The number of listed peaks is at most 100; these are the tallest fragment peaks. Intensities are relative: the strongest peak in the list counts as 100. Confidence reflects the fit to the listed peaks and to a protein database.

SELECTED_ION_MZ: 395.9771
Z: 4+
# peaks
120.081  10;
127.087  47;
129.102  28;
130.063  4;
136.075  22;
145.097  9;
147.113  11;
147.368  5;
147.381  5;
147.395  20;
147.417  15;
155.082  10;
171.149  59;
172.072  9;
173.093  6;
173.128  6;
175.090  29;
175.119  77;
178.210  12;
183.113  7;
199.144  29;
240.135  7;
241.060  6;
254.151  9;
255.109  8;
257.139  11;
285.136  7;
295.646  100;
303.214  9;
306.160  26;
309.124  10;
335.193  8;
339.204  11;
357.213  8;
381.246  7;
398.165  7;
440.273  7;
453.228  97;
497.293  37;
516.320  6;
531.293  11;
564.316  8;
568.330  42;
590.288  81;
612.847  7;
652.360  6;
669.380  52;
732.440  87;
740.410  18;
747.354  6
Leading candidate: VVASLVGNTATAGHKR
Match confidence: secure, 99%
Alternative assignments: n/a
Mods: none
Calculated monoisotopic mass: 1579.8794 Da
Mass error: -0.1 ppm
Explained intensity: 32%
Backbone bonds with an ion: 9 of 15
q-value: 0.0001
Organism: Trichoplusia ni
Neutral mass: 1579.879 Da
Fragment matches:
mz,ion
175.119,y1
171.149,a2
669.380,y6
568.330,y5
497.293,y4
199.144,b2
740.410,y7
339.204,b4-H2O
303.214,y2
335.193,y6++
357.213,b4
440.273,y3
612.847,y12++

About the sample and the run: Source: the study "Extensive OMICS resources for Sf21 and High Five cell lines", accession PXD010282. Species listed for the study: Spodoptera frugiperda and Trichoplusia ni. Recorded for this sample: strain: High Five; material: cells; extract: tryptic peptides, high pH reversed-phase prefractionated; method: MaxQuant Andromeda peak list, HCD FTMS. The digest was prepared with trypsin. Peaks come from MaxQuant's processed lists, in which most multiply charged fragments are given as 1+.